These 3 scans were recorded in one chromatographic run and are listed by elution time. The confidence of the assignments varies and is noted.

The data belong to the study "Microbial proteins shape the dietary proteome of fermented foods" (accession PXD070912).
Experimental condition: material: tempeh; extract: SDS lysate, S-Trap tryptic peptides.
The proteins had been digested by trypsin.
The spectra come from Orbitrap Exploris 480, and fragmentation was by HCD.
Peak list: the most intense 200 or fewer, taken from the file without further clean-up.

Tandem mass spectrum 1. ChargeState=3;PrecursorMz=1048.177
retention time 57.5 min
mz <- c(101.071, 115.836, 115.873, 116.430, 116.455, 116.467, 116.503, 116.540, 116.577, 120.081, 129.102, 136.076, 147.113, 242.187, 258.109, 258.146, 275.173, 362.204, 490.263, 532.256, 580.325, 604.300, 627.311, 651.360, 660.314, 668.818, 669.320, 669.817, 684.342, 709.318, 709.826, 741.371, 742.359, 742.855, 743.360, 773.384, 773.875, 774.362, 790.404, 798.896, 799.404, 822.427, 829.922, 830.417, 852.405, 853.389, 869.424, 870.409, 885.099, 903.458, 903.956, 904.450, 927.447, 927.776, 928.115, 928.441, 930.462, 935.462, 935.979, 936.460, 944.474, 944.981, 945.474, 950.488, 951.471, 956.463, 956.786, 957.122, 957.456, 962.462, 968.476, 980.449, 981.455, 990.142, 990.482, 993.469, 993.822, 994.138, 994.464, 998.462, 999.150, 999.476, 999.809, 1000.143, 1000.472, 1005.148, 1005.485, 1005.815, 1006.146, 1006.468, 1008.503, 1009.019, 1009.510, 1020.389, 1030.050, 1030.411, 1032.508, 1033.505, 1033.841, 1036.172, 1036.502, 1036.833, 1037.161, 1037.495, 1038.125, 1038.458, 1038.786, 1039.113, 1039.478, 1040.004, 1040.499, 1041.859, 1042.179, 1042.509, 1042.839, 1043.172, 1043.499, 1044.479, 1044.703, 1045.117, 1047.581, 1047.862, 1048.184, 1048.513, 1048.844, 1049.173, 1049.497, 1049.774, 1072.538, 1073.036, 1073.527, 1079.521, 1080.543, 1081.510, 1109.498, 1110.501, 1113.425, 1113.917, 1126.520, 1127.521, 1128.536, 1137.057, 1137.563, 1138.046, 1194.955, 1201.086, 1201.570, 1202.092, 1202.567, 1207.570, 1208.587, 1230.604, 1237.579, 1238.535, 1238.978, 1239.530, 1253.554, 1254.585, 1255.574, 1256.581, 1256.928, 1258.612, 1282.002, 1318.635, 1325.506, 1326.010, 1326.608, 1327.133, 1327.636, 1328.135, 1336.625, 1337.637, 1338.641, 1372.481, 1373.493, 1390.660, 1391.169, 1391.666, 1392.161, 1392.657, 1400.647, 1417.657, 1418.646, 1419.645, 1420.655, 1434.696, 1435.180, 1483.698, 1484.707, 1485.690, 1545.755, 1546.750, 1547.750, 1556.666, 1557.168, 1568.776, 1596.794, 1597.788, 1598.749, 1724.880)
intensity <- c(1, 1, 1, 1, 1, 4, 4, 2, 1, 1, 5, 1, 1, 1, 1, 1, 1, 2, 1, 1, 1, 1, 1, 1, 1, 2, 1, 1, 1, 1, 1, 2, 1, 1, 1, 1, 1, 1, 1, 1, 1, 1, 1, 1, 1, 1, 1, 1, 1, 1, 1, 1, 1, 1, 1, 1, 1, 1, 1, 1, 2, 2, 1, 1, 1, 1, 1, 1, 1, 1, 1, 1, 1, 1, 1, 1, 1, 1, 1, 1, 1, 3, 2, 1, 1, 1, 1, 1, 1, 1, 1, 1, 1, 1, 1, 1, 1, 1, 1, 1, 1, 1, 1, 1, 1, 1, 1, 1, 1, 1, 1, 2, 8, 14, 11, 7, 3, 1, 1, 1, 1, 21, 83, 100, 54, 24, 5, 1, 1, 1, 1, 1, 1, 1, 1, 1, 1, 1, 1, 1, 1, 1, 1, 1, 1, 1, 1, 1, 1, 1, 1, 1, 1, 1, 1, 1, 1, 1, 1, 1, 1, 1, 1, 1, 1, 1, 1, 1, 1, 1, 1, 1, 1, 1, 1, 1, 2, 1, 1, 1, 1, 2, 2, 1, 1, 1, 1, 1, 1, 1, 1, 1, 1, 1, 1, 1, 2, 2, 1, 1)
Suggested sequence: RFYLAGNQEQEFLKYQQEQGGHQSQK isolated at M+1
Probability correct: 90%
Formula: C138H205N41O44; Intensity explained: 23%; Backbone bonds with an ion: 21 of 25
Ion assignments: 101.071 is Q immonium, 120.081 is F immonium, 129.102 is y1-H2O, 136.076 is Y immonium, 147.113 is y1, 242.187 is LK internal, 258.109 is QE internal, 258.146 is y2-NH3, 275.173 is y2, 362.204 is y3, 490.263 is y4, 580.325 is b4, 604.300 is b10++, 627.311 is y5, 651.360 is b5, 660.314 is b11-NH3++, 668.818 is b11++, 669.320 is b11++ iso1, 669.817 is b11++ iso2, 684.342 is y6, 709.318 is y12++, 709.826 is y12++ iso1, 741.371 is y7, 742.359 is b12++, 742.855 is b12++ iso1, 743.360 is b12++ iso2, 773.384 is y13++, 798.896 is b13++, 799.404 is b13++ iso1, 822.427 is b7, 829.922 is y14++, 830.417 is y14++ iso1, 852.405 is y8-NH3, 869.424 is y8, 903.458 is y15++, 903.956 is y15++ iso1, 904.450 is y15++ iso2, 935.462 is b15-H2O++, 935.979 is b15-NH3++, 944.474 is b15++, 944.981 is b15++ iso1, 945.474 is b15++ iso2, 950.488 is b8, 980.449 is y9-H2O, 981.455 is y9-H2O iso1, 998.462 is y9, 1008.503 is b16++, 1041.859 is parent-H2O+++, 1042.179 is parent-NH3+++, 1042.509 is parent-NH3+++ iso1, 1042.839 is parent-NH3+++ iso2, 1043.172 is parent-NH3+++ iso3, 1072.538 is b17++, 1073.036 is b17++ iso1, 1079.521 is b9, 1109.498 is y10-NH3, 1110.501 is y10-NH3 iso1, 1126.520 is y10, 1127.521 is y10 iso1, 1137.057 is b18++, 1137.563 is b18++ iso1, 1201.086 is b19++, 1207.570 is b10, 1237.579 is y11-NH3, 1254.585 is y11, 1318.635 is b11-H2O, 1326.608 is b22++, 1336.625 is b11, 1337.637 is b11 iso1, 1338.641 is b11 iso2, 1390.660 is b23++, 1391.169 is b23++ iso1, 1391.666 is b23++ iso2, 1392.161 is b23++ iso3, 1400.647 is y12-NH3, 1417.657 is y12, 1483.698 is b12, 1484.707 is b12 iso1, 1545.755 is y13, 1546.750 is y13 iso1, 1547.750 is y13 iso2, 1596.794 is b13, 1597.788 is b13 iso1, 1724.880 is b14

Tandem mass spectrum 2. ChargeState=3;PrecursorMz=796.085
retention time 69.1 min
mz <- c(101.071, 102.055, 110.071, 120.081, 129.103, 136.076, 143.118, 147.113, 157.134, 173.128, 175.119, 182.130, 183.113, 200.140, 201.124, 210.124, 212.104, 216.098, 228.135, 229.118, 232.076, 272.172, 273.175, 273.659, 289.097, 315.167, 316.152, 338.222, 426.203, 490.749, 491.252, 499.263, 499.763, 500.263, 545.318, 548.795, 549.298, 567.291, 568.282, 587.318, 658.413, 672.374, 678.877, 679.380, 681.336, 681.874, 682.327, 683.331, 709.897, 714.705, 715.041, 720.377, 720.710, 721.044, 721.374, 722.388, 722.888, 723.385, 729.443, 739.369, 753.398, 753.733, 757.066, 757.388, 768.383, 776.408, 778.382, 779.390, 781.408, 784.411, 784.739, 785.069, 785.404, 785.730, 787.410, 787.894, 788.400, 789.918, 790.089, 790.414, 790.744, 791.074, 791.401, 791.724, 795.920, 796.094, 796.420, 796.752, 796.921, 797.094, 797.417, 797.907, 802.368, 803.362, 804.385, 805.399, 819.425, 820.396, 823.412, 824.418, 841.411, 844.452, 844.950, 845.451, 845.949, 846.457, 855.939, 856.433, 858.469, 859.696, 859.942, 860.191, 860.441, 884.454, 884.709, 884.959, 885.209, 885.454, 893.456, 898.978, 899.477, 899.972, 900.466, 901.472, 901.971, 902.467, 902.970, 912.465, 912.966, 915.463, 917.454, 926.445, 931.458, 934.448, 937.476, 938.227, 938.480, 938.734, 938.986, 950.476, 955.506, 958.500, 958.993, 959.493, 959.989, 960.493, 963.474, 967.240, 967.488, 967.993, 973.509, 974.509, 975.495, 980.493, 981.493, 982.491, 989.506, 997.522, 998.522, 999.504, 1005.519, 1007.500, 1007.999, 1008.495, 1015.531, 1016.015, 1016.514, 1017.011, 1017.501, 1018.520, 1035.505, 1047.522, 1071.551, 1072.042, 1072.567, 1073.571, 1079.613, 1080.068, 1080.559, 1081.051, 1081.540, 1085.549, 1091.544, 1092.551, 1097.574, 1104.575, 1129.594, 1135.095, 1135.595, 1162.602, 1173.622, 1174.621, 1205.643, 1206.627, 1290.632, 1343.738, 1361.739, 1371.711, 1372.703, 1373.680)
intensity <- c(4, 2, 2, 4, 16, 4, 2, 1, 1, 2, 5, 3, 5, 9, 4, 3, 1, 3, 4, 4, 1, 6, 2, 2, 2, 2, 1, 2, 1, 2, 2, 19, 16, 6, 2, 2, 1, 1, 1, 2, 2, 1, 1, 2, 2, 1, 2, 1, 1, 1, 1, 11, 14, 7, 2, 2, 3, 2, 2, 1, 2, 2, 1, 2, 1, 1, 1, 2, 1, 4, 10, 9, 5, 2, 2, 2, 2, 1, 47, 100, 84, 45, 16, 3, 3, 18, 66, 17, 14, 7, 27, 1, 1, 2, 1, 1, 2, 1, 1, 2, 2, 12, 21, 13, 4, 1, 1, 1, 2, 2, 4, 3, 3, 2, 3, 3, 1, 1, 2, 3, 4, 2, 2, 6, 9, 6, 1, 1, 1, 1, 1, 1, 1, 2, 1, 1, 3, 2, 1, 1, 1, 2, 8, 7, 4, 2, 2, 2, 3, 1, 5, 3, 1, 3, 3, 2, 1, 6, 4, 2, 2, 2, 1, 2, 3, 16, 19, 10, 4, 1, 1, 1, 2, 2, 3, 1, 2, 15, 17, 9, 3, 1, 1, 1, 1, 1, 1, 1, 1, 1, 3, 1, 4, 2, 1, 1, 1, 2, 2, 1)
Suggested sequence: QVKNN(deam)NPFSFLVPPQESQRR
Probability correct: 55%
Could also be: QVKNNN(deam)PFSFLVPPQESQRR, probability 25%; QVKN(deam)NNPFSFLVPPQESQRR, probability 20%
Ion assignments for the first candidate: 101.071 is a1, 102.055 is E immonium, 120.081 is F immonium, 175.119 is y1, 200.140 is a2, 210.124 is b2-H2O, 212.104 is NP internal, 216.098 is SQ internal, 228.135 is b2, 273.659 is y4++, 338.222 is b3-H2O, 490.749 is y8-NH3++, 491.252 is y8-NH3++ iso1, 499.263 is y8++, 499.763 is y8++ iso1, 500.263 is y8++ iso2, 548.795 is y9++, 549.298 is y9++ iso1, 567.291 is b5-H2O, 678.877 is y11++, 679.380 is y11++ iso1, 681.336 is b6-H2O, 682.327 is b6-NH3, 683.331 is b6-NH3 iso1, 720.377 is y18+++, 720.710 is y18+++ iso1, 721.044 is y18+++ iso2, 721.374 is y18+++ iso3, 722.388 is y12++, 722.888 is y12++ iso1, 723.385 is y12++ iso2, 753.398 is y19+++, 753.733 is y19+++ iso1, 778.382 is b7-H2O, 787.410 is y13-NH3++, 790.089 is parent-H2O+++, 790.414 is parent-NH3+++, 790.744 is parent-NH3+++ iso1, 791.074 is parent-NH3+++ iso2, 844.452 is y14++, 844.950 is y14++ iso1, 845.451 is y14++ iso2, 845.949 is y14++ iso3, 901.472 is y15++, 901.971 is y15++ iso1, 902.467 is y15++ iso2, 902.970 is y15++ iso3, 912.465 is b16-NH3++, 912.966 is b16-NH3++ iso1, 926.445 is b8-NH3, 950.476 is y16-NH3++, 958.993 is y16++, 959.493 is y16++ iso1, 959.989 is y16++ iso2, 960.493 is y16++ iso3, 980.493 is y8-NH3, 981.493 is y8-NH3 iso1, 982.491 is y8-NH3 iso2, 997.522 is y8, 998.522 is y8 iso1, 1007.500 is y17-NH3++, 1007.999 is y17-NH3++ iso1, 1008.495 is y17-NH3++ iso2, 1016.015 is y17++, 1016.514 is y17++ iso1, 1017.011 is y17++ iso2, 1071.551 is y18-NH3++, 1080.068 is y18++, 1129.594 is y19++, 1371.711 is b12-H2O, 1372.703 is b12-NH3

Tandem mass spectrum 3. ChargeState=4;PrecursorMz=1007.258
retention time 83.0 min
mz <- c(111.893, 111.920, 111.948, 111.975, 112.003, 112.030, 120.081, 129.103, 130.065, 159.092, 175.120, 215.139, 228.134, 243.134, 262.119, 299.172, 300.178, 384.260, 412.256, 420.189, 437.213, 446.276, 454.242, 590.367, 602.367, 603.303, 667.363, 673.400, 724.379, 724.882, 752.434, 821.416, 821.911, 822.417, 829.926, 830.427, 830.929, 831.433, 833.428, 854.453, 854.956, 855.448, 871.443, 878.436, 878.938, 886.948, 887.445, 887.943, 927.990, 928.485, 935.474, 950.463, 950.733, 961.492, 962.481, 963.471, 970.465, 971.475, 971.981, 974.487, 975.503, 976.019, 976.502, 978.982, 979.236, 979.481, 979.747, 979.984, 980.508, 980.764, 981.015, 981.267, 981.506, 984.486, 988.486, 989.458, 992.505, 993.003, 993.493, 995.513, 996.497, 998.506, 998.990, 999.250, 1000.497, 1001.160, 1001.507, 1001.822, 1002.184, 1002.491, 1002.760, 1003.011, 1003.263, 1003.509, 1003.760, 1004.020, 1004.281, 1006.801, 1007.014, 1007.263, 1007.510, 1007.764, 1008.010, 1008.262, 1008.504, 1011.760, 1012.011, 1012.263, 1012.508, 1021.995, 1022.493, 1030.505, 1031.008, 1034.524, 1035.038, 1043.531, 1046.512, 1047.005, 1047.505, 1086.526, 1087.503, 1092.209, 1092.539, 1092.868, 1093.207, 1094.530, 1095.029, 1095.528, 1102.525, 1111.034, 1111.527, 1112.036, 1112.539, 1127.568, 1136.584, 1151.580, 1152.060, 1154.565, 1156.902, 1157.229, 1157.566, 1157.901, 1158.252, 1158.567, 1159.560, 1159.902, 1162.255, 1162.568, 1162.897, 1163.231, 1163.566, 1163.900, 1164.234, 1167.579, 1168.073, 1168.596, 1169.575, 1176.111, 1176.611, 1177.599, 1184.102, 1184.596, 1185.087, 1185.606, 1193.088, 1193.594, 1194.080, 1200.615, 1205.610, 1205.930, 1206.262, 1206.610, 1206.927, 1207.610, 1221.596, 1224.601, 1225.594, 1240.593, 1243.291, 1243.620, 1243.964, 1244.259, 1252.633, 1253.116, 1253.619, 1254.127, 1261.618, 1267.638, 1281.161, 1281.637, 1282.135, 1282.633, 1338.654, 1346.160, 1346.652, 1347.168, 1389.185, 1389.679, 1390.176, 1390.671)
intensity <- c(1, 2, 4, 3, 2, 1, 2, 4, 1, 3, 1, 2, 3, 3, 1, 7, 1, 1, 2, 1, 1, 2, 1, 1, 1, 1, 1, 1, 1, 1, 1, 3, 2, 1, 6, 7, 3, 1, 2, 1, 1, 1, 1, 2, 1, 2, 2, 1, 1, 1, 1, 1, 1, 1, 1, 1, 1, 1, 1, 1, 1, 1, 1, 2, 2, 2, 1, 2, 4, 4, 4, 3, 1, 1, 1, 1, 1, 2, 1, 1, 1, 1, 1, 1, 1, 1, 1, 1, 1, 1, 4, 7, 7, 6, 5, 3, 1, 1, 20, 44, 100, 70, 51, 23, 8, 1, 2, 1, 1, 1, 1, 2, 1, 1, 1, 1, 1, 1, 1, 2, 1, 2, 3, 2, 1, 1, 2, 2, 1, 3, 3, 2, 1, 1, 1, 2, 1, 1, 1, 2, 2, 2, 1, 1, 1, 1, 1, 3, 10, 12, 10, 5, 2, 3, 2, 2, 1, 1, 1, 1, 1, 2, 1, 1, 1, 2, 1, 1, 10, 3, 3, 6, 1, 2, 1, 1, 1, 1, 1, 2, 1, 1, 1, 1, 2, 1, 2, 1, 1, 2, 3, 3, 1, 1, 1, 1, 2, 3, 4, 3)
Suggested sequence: unassigned